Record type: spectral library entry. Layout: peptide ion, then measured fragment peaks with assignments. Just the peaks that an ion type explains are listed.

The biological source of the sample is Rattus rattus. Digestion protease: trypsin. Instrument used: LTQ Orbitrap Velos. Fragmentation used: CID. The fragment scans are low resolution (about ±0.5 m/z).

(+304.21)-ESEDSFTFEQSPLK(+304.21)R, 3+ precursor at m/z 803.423
434.31	55	b1
521.28	10	b2
650.38	20	b3
655.04	17	y8++
705.64	23	y9++
765.43	100	b4
766.40	23	b4 isotope
817.64	71	y4
818.59	17	y4 isotope
822.81	69	y11++
834.54	19	b5-H2O
852.49	32	b5
853.50	11	b5 isotope
880.25	29	y12++
904.63	55	y5
905.67	26	y5 isotope
944.71	10	y13++
988.20	78	y14++
999.56	23	b6
1014.71	13	y6-H2O
1015.74	15	y6-NH3
1032.69	30	y6
1033.72	19	y6 isotope
1100.58	25	b7
1101.56	13	b7 isotope
1308.76	12	y8
1376.56	24	b9
1377.59	15	b9 isotope
1409.77	11	y9
1504.69	10	b10
P(correct): 0.99

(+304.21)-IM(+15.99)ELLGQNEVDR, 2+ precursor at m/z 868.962
290.17	66	y2
389.37	28	y3
418.45	73	b1
632.42	45	y5
694.54	27	b3
760.51	16	y6
807.51	12	b4
817.49	100	y7
818.63	47	y7 isotope
892.77	10	a5
930.61	49	y8
931.67	19	y8 isotope
1043.66	29	y9
1044.70	24	y9 isotope
1105.76	46	b7
1106.87	31	b7 isotope
1172.57	25	y10
1173.73	12	y10 isotope
1219.86	20	b8
1319.75	29	y11
1320.89	22	y11 isotope
1331.82	21	b9-NH3
1562.93	22	b11
P(correct): 0.99